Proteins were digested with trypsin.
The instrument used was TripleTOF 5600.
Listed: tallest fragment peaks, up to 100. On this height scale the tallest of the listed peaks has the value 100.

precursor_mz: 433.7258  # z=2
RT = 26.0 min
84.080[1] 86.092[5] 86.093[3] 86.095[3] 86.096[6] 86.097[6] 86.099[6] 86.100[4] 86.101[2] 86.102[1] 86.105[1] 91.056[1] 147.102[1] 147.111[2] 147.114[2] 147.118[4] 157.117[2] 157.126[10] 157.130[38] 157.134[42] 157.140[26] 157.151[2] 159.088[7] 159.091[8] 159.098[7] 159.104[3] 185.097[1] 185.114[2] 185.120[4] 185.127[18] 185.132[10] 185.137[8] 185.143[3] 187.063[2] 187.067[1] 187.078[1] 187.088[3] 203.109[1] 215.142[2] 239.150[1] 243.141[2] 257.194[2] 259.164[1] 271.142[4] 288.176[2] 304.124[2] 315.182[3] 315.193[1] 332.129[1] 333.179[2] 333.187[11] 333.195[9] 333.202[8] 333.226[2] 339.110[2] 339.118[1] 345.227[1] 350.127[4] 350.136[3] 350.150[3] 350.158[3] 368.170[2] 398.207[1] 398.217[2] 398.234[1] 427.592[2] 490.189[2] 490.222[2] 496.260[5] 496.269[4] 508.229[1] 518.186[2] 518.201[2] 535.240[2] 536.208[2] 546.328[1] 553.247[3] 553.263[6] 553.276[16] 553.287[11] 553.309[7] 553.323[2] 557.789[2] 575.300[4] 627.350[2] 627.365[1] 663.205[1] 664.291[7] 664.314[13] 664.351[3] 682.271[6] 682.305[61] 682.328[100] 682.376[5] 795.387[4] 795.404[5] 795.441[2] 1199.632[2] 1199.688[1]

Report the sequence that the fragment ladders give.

The precursor appears at m/z 433.7258 with charge 2+; its neutral mass is 865.437 Da.

y series, C-terminal end first, starting from the mass of water plus a proton (19.018):
y1 147.114: +128.096 = K
y2 333.195: +186.081 = W
y3 496.260: +163.065 = Y
y4 553.276: +57.016 = G
y5 682.328: +129.052 = E
y6 795.404: +113.076 = L/I
Spacing between the final y ion and MH+: 71.04 = A

This spectrum was matched to AIEGYWK, which has a computed mass of 865.433 Da. The mass differences alone cannot distinguish L from I.

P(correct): 99%
Annotation: [(147.114, "y1"), (333.195, "y2"), (496.260, "y3"), (553.276, "y4"), (682.328, "y5"), (795.404, "y6"), (398.207, "y6++"), (185.127, "b2"), (315.182, "y2-H2O"), (664.314, "y5-H2O"), (157.134, "a2"), (332.129, "internal EGY-H2O"), (350.136, "internal EGY"), (84.080, "imm. K-NH3"), (86.096, "imm. L/I"), (159.091, "imm. W")]